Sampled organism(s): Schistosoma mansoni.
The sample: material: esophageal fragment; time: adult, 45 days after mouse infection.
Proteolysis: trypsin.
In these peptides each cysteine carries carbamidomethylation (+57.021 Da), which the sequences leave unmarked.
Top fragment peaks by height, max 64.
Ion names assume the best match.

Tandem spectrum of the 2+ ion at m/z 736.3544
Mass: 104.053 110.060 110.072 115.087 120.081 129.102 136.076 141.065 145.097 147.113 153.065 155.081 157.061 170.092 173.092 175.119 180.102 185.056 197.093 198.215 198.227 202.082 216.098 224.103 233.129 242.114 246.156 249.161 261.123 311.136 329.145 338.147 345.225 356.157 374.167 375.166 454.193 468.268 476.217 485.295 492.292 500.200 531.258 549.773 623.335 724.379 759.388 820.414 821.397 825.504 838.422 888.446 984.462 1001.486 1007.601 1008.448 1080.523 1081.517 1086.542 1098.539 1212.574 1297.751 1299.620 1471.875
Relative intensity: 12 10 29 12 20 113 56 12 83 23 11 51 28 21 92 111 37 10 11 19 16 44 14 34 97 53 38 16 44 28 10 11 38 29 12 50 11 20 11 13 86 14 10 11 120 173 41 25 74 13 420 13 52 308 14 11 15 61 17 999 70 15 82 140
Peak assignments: [(175.119, "y1"), (246.156, "y2"), (345.225, "y3"), (492.292, "y4"), (623.335, "y5"), (724.379, "y6"), (838.422, "y7"), (1001.486, "y8"), (1098.539, "y9"), (549.773, "y9++"), (1212.574, "y10"), (1299.620, "y11"), (173.092, "b2"), (374.167, "b4"), (820.414, "y7-H2O"), (821.397, "y7-NH3"), (984.462, "y8-NH3"), (1080.523, "y9-H2O"), (1081.517, "y9-NH3"), (155.081, "b2-H2O"), (242.114, "b3-H2O"), (356.157, "b4-H2O"), (454.193, "b5-NH3"), (145.097, "a2"), (202.082, "internal-SN"), (216.098, "internal-NT"), (233.129, "internal-PY-CO"), (261.123, "internal-PY"), (375.166, "internal-NPY"), (476.217, "internal-PYNT"), (104.053, "imm M"), (120.081, "imm F"), (136.076, "imm Y")]
Sequences that fit:
- ATSNPYNTMFVAR [99%]
Modified residues: none
Formula: C64H98N18O20S
Calculated mass: 1470.6925 Da
Precursor error: +1.2 ppm
Share of listed intensity explained: 81%
Bond coverage: 11 of 12
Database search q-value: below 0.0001
Neutral mass: 1470.694 Da
Order taken from the database: A1-T2